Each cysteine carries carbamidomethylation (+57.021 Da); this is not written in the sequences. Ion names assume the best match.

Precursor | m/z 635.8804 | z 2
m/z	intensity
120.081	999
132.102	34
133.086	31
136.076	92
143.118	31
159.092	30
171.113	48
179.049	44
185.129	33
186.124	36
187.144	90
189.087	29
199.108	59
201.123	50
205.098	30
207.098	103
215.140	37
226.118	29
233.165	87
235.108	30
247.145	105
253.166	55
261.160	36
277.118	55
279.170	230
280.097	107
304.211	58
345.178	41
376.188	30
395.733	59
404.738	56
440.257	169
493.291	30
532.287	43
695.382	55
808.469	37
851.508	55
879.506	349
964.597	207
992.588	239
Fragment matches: 120.081 immonium F, 132.102 y1, 185.129 internal LA, 201.123 internal SL, 253.166 b2-17, 261.160 y2-18, 279.170 y2, 395.733 b8-18(2+), 404.738 b8(2+), 440.257 b9(2+), 493.291 b5-18, 695.382 b7, 808.469 b8, 851.508 a9, 879.506 b9, 964.597 a10, 992.588 b10
First choice: LRPGSPSLALFL, 85% or something else, 15%
Modified residues: none
Theoretical neutral mass: 1269.7445 Da
Precursor error: +1.4 ppm
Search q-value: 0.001
Source protein: Laminin subunit alpha-5 (LAMA5, O15230)
Taxon: Homo sapiens
Order not fixed by the main ion series: L1-S7

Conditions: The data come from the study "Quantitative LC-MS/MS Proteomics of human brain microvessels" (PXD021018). Material from Homo sapiens was analysed. Conditions of this sample: material: brain microvessels; extract: tryptic peptides (FASP). The proteins underwent trypsin digestion. Fragmentation was carried out by HCD, with Q Exactive HF as the instrument.